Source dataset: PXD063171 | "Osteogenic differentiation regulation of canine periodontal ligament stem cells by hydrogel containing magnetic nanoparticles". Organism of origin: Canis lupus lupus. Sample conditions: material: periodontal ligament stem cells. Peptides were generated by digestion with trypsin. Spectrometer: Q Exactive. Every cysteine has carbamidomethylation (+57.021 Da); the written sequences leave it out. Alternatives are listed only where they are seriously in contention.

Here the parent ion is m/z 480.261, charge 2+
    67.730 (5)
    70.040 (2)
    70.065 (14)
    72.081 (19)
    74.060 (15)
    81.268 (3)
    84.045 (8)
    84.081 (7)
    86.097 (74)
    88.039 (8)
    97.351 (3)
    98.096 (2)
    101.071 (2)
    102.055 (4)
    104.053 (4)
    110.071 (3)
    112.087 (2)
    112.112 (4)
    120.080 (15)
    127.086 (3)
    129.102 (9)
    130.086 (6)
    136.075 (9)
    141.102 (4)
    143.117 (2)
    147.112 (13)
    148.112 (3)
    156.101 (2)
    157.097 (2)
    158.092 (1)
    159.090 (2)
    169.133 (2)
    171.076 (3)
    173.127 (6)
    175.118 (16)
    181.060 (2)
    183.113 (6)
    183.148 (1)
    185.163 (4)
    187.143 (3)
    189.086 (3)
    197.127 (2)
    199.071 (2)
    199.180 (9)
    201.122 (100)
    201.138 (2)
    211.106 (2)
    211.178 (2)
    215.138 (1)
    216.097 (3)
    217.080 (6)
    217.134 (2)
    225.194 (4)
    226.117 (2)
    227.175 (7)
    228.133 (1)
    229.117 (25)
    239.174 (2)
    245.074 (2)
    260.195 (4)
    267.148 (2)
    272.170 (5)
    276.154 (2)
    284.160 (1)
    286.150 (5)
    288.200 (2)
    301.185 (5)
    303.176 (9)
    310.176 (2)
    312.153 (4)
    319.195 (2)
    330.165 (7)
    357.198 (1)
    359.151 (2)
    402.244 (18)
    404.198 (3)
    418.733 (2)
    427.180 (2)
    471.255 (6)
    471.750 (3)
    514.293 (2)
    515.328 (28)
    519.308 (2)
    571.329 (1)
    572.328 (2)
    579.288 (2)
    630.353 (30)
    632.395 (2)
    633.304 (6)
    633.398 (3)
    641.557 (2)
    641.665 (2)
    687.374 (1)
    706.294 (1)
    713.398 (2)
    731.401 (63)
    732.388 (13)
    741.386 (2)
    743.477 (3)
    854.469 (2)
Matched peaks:
ion	m/z
V immonium	72.081
T immonium	74.060
Q-17 immonium	84.045
L/I immonium	86.097
a1	88.039
Q immonium	101.071
R-17 immonium	112.087
y1-17	158.092
y1	175.118
internal LT-28	187.143
internal TD-28	189.086
internal LT-18	197.127
internal TD-18	199.071
a2	201.122
b2-18	211.106
internal LT	215.138
internal TD	217.080
internal VQ	228.133
b2	229.117
y2-17	286.150
y2	303.176
b3-18	312.153
b3	330.165
y6-18^2+	357.198
y3	402.244
b4-18	427.180
precursor-18^2+	471.255
precursor-17^2+	471.750
y4	515.328
y5	630.353
y6-18	713.398
y6	731.401
Best candidate: DLTDLVQR
Reliability: very high, 99%
Modifications: none
Molecular formula: C40H70N12O15
Explained intensity: 65%
Backbone bonds with an ion: 6 of 7
Source protein: Alpha-(1,6)-fucosyltransferase (FUT8, A0A8C0NYX3)
Protein positions: 186-193
Neutral mass: 958.507 Da